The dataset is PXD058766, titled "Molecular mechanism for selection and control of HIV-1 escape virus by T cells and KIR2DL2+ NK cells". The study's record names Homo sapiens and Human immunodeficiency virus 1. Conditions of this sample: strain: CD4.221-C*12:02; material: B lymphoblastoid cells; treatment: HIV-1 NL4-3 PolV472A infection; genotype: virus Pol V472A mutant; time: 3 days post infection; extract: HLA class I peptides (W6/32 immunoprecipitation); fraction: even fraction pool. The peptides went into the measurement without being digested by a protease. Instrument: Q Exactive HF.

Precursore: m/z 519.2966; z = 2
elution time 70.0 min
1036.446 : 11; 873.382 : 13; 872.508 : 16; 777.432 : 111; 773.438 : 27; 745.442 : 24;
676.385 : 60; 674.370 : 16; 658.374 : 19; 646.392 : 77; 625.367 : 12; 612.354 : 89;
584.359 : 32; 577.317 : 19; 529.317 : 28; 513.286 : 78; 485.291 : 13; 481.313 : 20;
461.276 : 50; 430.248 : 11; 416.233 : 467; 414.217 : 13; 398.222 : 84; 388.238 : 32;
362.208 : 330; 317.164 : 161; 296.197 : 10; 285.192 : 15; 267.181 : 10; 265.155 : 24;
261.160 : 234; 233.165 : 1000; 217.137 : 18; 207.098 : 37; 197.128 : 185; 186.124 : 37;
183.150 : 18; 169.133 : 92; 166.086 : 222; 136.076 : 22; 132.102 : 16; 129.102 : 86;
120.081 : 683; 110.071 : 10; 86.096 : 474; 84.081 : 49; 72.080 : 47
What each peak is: 166.09: y1, 265.16: y2, 362.21: y3, 461.28: y4, 646.39: y6, 777.43: y7, 261.16: b2, 577.32: b5, 676.39: b6, 773.44: b7, 872.51: b8, 658.37: b6-H2O, 233.17: a2, 745.44: a7, 169.13: int VP-CO, 186.12: int GK, 197.13: int VP, 285.19: int GKV, 296.20: int VPV, 317.16: int MGK, 416.23: int MGKV, 430.25: int IMGK, 72.08: immonium V, 84.08: immonium K-NH3, 86.10: immonium L/I, 120.08: immonium F
What it could be:
- FIMGKVPVF: near certain
Formula: C52H80N10O10S
Calculated mass: 1036.5780 Da
Explained intensity: 87%
Bonds covered: 6 of 8
Observed mass: 1036.579 Da
Stretches of unproven order: F1-I2, G4-K5